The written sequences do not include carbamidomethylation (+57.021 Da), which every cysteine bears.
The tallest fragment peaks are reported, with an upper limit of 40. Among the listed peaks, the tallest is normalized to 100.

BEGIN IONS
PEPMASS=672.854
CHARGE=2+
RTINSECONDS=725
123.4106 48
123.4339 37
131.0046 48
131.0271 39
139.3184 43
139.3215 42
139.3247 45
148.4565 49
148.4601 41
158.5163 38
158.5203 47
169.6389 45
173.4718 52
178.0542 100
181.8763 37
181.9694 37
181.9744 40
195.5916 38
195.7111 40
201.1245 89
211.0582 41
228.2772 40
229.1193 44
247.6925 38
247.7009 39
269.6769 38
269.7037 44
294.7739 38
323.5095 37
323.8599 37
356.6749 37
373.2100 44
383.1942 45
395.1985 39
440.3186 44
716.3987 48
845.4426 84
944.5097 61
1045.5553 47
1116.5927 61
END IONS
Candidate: EVATVESQKPEK
Probability correct: 0.99
Mods: none
Elemental formula: C57H97N15O22
Calculated mass: 1343.6933 Da
Cleavages seen: 6 of 11
Protein match: SHSP domain-containing protein (KsCSTR_24870, Q1Q418)
Taxon: Kuenenia stuttgartiensis
Residues the ladder does not order: E1-V2, S7-K9, P10-K12
Annotation: a2 = 201.12; b2 = 229.12; y3 = 373.21; b4-18 = 383.19; y6 = 716.40; y7 = 845.44; y8 = 944.51; y9 = 1045.56; y10 = 1116.59

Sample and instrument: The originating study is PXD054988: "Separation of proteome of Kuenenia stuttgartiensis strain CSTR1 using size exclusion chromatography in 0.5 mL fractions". Derived from Candidatus Kuenenia stuttgartensis. French press lysis, SEC (Superdex 200, 100 mM ammonium bicarbonate), GAPDH internal standard, DTT/IAA, trypsin digestion, C18 desalting, nano-LC-MS/MS on Orbitrap Fusion, 60 min gradient. Conditions of this sample: run type: fraction series; strain: CSTR1; material: cell extract; extract: size exclusion fraction F18 (0.5 mL); fraction: F18. The proteins underwent trypsin digestion. Instrument: Orbitrap Fusion; fragmentation: HCD.